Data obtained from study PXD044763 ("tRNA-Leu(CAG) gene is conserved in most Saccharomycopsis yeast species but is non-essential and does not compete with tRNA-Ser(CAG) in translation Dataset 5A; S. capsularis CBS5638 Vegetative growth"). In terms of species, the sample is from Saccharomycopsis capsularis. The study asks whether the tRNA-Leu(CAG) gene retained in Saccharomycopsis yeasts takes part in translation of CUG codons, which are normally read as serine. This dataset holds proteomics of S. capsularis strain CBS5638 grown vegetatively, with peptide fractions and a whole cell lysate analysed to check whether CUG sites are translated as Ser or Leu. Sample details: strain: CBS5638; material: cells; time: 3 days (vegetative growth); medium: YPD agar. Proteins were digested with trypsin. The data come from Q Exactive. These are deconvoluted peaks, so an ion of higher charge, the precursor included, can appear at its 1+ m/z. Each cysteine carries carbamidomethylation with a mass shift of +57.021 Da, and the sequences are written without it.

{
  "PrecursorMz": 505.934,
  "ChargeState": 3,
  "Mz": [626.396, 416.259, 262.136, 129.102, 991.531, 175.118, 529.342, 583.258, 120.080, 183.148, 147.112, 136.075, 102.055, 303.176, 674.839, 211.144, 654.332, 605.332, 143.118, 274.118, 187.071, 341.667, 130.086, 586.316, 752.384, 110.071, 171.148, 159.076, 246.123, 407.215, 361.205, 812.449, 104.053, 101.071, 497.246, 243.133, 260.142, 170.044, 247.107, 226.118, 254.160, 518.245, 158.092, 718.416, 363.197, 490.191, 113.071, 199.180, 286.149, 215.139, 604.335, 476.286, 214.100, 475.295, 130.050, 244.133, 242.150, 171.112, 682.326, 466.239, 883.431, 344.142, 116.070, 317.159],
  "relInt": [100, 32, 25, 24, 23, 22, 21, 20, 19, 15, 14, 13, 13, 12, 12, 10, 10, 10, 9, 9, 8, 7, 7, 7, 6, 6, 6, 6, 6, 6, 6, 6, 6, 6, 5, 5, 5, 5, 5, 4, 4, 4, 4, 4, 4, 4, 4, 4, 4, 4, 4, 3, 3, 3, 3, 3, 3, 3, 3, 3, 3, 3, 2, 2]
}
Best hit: MKDDITGEPLIQR
Assignment confidence: 0.99
Modifications: none | Share of listed intensity explained: 38% | Bonds covered: 8 of 12 | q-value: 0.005 | From protein: Adenylate kinase (ADK1, A0AAV5QXF8) | Position in protein: 183-195 | Specificity: one end was not made by the enzyme
Explained peaks: y1 at 175.118 | y2 at 303.176 | y3 at 416.259 | y4 at 529.342 | y5 at 626.396 | y7 at 812.449 | b2 at 260.142 | b4 at 490.191 | y1-NH3 at 158.092 | y2-NH3 at 286.149 | int DDI at 344.142 | Q immonium at 101.071 | E immonium at 102.055 | M immonium at 104.053